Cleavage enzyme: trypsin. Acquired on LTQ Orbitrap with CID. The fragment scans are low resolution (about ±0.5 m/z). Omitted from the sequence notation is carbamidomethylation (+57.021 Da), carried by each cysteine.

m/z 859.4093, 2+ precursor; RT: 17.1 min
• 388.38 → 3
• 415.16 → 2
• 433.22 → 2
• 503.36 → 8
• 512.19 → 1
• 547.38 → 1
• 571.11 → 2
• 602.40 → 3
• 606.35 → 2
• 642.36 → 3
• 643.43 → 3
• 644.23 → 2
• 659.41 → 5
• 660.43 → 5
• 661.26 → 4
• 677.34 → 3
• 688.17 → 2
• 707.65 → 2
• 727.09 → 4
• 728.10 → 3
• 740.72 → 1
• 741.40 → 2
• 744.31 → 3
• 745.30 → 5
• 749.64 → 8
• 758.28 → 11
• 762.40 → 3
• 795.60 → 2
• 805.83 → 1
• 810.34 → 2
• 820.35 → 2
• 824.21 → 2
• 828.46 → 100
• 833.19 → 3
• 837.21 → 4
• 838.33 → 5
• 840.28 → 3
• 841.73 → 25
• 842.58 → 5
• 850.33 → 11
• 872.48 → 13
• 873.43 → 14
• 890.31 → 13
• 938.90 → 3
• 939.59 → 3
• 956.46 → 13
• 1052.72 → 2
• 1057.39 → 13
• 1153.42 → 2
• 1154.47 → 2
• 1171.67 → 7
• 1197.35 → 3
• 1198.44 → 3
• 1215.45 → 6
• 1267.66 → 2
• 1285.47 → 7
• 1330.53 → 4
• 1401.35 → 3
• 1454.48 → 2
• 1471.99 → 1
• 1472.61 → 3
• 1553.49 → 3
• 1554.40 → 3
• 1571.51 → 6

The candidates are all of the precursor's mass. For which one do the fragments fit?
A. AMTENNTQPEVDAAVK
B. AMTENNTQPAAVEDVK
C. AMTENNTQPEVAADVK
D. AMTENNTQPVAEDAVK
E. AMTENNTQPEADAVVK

Option A. The b and y ion matches total 23 for A, 18 for B, 20 for C, 18 for D and 18 for E.

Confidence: almost certain
Identified fragments:
388.38	y4
415.16	b4-H2O
503.36	y5
602.40	y6
744.31	b7-H2O
745.30	b7-NH3
749.64	y14-H2O²⁺
758.28	y14²⁺
762.40	b7
828.46	y8
850.33	precursor-H2O²⁺
872.48	b8-H2O
873.43	b8-NH3
890.31	b8
956.46	y9
1057.39	y10
1171.67	y11
1197.35	b11-H2O
1198.44	b11-NH3
1215.45	b11
1285.47	y12
1330.53	b12
1454.48	b14-H2O
1472.61	b14
1571.51	b15